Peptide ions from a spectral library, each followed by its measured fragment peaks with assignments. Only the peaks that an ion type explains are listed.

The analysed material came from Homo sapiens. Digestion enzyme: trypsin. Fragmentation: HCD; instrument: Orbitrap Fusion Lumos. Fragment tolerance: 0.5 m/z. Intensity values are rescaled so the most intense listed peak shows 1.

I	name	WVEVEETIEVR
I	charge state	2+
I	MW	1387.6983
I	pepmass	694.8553
picco 175.21 int. 0.20 (y1)
picco 258.21 int. 0.80 (a2)
picco 274.27 int. 0.13 (y2)
picco 286.28 int. 0.29 (b2)
picco 403.28 int. 0.13 (y3)
picco 415.27 int. 0.20 (b3)
picco 486.39 int. 0.08 (a4)
picco 516.41 int. 0.10 (y4)
picco 617.42 int. 0.16 (y5)
picco 746.49 int. 0.21 (y6)
picco 875.49 int. 0.42 (y7)
picco 876.50 int. 0.16 (y7+i)
picco 974.58 int. 0.50 (y8)
picco 975.58 int. 0.25 (y8+i)
picco 1085.60 int. 0.15 (y9-H2O)
picco 1103.64 int. 1.00 (y9)
picco 1104.63 int. 0.45 (y9+i)
picco 1202.73 int. 0.20 (y10)
picco 1203.68 int. 0.10 (y10+i)
END
ID confidence: 99%

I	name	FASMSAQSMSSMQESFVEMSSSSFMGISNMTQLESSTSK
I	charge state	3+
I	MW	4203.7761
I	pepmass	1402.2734
picco 219.13 int. 0.14 (b2)
picco 234.22 int. 0.11 (y2)
picco 288.13 int. 0.14 (b3-H2O)
picco 306.20 int. 0.17 (b3)
picco 335.20 int. 0.17 (y3)
picco 422.24 int. 0.17 (y4)
picco 506.22 int. 0.13 (b5-H2O)
picco 509.33 int. 0.54 (y5)
picco 510.32 int. 0.21 (y5+i)
picco 638.34 int. 0.40 (y6)
picco 639.26 int. 0.14 (y6+i)
picco 705.36 int. 0.12 (b7-H2O)
picco 706.31 int. 0.12 (b7-NH3)
picco 723.35 int. 0.19 (b7)
picco 751.40 int. 0.35 (y7)
picco 752.41 int. 0.22 (y7+i)
picco 792.38 int. 0.14 (b8-H2O)
picco 862.47 int. 0.13 (y8-NH3)
picco 879.47 int. 0.22 (y8)
picco 880.45 int. 0.15 (y8+i)
picco 941.38 int. 0.10 (b9)
picco 980.51 int. 0.41 (y9)
picco 981.46 int. 0.27 (y9+i)
picco 1010.38 int. 0.10 (b10-H2O)
picco 1111.56 int. 0.19 (y10)
picco 1225.63 int. 0.34 (y11)
picco 1226.63 int. 0.32 (y11+i)
picco 1294.68 int. 0.11 (y12-H2O)
picco 1295.69 int. 0.12 (y12-NH3)
picco 1312.67 int. 1.00 (y12)
picco 1313.66 int. 0.94 (y12+i)
picco 1425.73 int. 0.15 (y13)
picco 1465.81 int. 0.09 (y14-NH3)
picco 1482.73 int. 0.62 (y14)
picco 1483.76 int. 0.69 (y14+i)
picco 1613.77 int. 0.19 (y15)
picco 1848.83 int. 0.11 (b34^2)
END
ID confidence: 99%

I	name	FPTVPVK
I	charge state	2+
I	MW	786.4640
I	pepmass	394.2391
picco 129.20 int. 0.18 (y1-H2O)
picco 147.14 int. 0.35 (y1)
picco 217.24 int. 0.11 (a2)
picco 229.22 int. 0.04 (y2-NH3)
picco 245.16 int. 0.07 (b2)
picco 246.19 int. 0.11 (y2)
picco 320.91 int. 0.61 (y6^2)
picco 325.27 int. 0.04 (y3-H2O)
picco 328.25 int. 0.04 (b3-H2O)
picco 343.26 int. 1.00 (y3)
picco 425.31 int. 0.02 (y4-NH3)
picco 427.29 int. 0.03 (b4-H2O)
picco 442.34 int. 0.17 (y4)
picco 443.34 int. 0.05 (y4+i)
picco 445.28 int. 0.03 (b4)
picco 543.37 int. 0.27 (y5)
picco 544.34 int. 0.06 (y5+i)
picco 640.45 int. 0.23 (y6)
END
ID confidence: 99%